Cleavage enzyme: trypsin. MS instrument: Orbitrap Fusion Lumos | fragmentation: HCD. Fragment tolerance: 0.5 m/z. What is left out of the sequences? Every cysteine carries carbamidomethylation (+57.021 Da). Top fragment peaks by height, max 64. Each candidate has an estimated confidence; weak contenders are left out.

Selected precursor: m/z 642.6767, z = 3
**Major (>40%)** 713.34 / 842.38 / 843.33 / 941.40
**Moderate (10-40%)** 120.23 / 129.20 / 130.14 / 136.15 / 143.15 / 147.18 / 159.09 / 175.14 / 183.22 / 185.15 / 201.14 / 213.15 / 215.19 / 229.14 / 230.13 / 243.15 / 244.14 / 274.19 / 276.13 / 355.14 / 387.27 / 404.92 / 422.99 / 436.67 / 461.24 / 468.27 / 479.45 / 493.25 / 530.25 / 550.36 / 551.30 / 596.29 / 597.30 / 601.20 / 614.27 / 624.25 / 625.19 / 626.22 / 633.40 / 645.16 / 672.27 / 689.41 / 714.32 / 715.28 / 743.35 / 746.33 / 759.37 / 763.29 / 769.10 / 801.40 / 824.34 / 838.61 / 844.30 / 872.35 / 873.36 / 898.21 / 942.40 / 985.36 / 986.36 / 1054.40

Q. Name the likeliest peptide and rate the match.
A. LEM[+15.9949]KPGEALVEYYLVR 99%

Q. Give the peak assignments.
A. 175.14 [y(1)], 274.19 [y(2)], 387.27 [y(3)], 550.36 [y(4)], 713.34 [y(5)], 842.38 [y(6)], 941.40 [y(7)], 1054.40 [y(8)], 769.10 [y(13)²⁺], 243.15 [b(2)], 672.27 [b(6)], 801.40 [b(7)], 872.35 [b(8)], 436.67 [b(8)²⁺], 985.36 [b(9)], 493.25 [b(9)²⁺], 824.34 [y(6)-H2O], 136.15 [Y immonium], 714.32 [y(5)+i], 843.33 [y(6)+i], 873.36 [b(8)+i], 942.40 [y(7)+i], 986.36 [b(9)+i]

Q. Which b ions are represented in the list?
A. b2, b6, b7, b8 and b9.